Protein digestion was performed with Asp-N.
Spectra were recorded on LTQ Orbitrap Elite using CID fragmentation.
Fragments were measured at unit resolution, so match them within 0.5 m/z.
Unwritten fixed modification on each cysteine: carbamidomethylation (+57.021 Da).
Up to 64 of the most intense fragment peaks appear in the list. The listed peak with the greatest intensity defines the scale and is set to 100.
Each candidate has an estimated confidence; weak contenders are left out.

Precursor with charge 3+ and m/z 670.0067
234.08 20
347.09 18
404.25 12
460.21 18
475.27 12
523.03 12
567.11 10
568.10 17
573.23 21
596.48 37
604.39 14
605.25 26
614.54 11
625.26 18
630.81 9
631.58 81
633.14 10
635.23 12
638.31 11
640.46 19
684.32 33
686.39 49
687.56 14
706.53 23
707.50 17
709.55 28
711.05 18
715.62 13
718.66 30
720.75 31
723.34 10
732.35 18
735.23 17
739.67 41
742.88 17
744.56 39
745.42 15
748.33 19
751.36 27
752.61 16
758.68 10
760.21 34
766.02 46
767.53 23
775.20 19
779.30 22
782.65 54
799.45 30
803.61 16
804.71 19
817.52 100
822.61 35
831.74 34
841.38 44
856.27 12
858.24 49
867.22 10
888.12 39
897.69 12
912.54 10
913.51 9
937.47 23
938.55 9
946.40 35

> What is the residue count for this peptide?
It contains 20 residues.

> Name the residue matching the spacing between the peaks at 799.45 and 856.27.
Between the peaks lies a gap of 56.82, matching glycine (G), for which the residue mass is 57.02.

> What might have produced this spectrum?
DCAILIIGGGTGEFEAGISK
Reliability: 0.99

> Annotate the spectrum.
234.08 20 y2
347.09 18 b3 or y3
404.25 12 y4
460.21 18 b4
475.27 12 y5
523.03 12 unassigned
567.11 10 unassigned
568.10 17 unassigned
573.23 21 b5
596.48 37 unassigned
604.39 14 y6
605.25 26 y13 2+
614.54 11 unassigned
625.26 18 unassigned
630.81 9 unassigned
631.58 81 unassigned
633.14 10 unassigned
635.23 12 unassigned
638.31 11 unassigned
640.46 19 unassigned
684.32 33 unassigned
686.39 49 b6
687.56 14 b6 M+1
706.53 23 unassigned
707.50 17 unassigned
709.55 28 unassigned
711.05 18 unassigned
715.62 13 unassigned
718.66 30 y15 2+
720.75 31 unassigned
723.34 10 unassigned
732.35 18 unassigned
735.23 17 unassigned
739.67 41 unassigned
742.88 17 unassigned
744.56 39 unassigned
745.42 15 unassigned
748.33 19 unassigned
751.36 27 y7
752.61 16 unassigned
758.68 10 unassigned
760.21 34 unassigned
766.02 46 unassigned
767.53 23 b15 2+
775.20 19 y16 2+
779.30 22 unassigned
782.65 54 unassigned
799.45 30 b7
803.61 16 unassigned
804.71 19 unassigned
817.52 100 unassigned
822.61 35 b17-H2O 2+ or y17-H2O 2+
831.74 34 y17 2+ or b17 2+
841.38 44 unassigned
856.27 12 b8
858.24 49 unassigned
867.22 10 y18 2+
888.12 39 b18 2+
897.69 12 unassigned
912.54 10 unassigned
913.51 9 unassigned
937.47 23 y9
938.55 9 y9 M+1
946.40 35 unassigned

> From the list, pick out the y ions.
y2, y4, y5, y6, y7, y9, y13, y15, y16 and y18.

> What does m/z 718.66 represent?
Peak at m/z 718.66, assigned y15 2+: the last 15 residues (IIGGGTGEFEAGISK), charge 2+.

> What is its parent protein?
Elongation factor 1-alpha-B (tef102, P0CT54), residues 110 to 129.

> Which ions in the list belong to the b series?
b4, b5, b6, b7, b8, b15 and b18.